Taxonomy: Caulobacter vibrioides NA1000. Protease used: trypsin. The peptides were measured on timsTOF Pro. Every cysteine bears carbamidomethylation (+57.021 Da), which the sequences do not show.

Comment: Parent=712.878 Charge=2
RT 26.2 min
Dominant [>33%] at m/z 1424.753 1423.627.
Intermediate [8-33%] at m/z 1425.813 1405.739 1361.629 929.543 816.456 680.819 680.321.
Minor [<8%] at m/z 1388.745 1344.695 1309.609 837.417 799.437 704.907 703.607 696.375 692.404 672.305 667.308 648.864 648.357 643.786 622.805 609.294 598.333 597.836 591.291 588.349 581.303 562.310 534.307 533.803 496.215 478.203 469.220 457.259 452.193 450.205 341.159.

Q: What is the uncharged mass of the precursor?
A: 1423.741 Da, i.e. (m/z − 1.00728) × 2.

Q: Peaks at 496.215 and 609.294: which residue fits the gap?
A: Here the gap is 113.079, a match for leucine or isoleucine (L/I) with its residue mass of 113.084.

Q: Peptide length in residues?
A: It contains 13 residues.

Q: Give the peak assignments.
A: {"1424.753": "precursor", "816.456": "y7", "929.543": "y8", "588.349": "y5", "496.215": "b5", "598.333": "y11^2+ isotope", "837.417": "b8", "609.294": "b6", "597.836": "y11^2+", "581.303": "a6", "562.310": "y10^2+", "478.203": "b5-18", "591.291": "b6-18", "648.864": "y12^2+ isotope", "533.803": "y9^2+", "799.437": "y7-17", "648.357": "y12^2+"}

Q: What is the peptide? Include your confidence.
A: ETAGHLIDGLKDR
Probability: 99%

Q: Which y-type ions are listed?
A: y5, y7, y8, y9, y10, y11 and y12.

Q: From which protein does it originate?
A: tRNA 2-methylthioadenosine synthase-like protein (CCNA_03798, A0A0H3CEE4), residues 146 to 158.